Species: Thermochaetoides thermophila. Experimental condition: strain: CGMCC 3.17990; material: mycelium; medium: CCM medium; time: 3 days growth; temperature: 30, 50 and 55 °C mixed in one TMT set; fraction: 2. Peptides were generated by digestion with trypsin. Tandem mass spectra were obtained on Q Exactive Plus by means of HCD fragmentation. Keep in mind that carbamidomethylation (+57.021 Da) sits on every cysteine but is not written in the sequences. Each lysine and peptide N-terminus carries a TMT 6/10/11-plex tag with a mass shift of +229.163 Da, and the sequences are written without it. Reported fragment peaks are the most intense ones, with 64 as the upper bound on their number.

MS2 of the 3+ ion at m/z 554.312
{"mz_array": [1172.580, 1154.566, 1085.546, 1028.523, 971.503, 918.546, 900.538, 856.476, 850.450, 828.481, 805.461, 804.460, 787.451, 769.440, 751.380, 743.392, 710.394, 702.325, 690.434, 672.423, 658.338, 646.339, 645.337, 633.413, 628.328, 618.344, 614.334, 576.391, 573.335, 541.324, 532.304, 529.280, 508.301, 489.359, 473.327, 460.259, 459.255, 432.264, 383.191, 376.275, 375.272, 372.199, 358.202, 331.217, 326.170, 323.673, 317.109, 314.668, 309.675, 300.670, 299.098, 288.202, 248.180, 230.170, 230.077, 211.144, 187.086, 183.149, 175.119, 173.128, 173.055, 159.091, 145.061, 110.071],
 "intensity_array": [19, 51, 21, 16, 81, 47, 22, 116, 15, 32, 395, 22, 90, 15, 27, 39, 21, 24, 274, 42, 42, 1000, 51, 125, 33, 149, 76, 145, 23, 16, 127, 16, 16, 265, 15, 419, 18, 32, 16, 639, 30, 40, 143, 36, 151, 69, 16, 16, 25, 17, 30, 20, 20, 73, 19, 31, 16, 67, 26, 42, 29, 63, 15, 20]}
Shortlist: {"TEWPLDGGSIK": "99%"}
Chemical formula: C70[13C]8H123N15[15N]2O22 | Monoisotopic mass: 1659.9238 Da | Share of listed intensity explained: 82% | Cleavages seen: 10 of 10 | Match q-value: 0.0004 | Observed mass: 1659.914 Da
Peak identities:
ion	m/z
b3	646.339
y1	376.275
b2	460.259
y6	805.461
y5	690.434
y2	489.359
internal PLD	326.170
a3	618.344
y3	576.391
y4	633.413
b5	856.476
y6-H2O	787.451
b6	971.503
cleaved tag	230.170
internal PL-CO	183.149
W immonium	159.091
b9-H2O	1154.566
y7	918.546
y5-H2O	672.423
b4	743.392
b1	331.217
b3-H2O	628.328
a2	432.264
a5	828.481
internal PL	211.144
internal DG	173.055
y7-H2O	900.538
b8	1085.546
b9	1172.580
internal DGG	230.077
internal DGGS	317.109
internal PLDG	383.191
b7	1028.523
y8^2	508.301
internal GS	145.061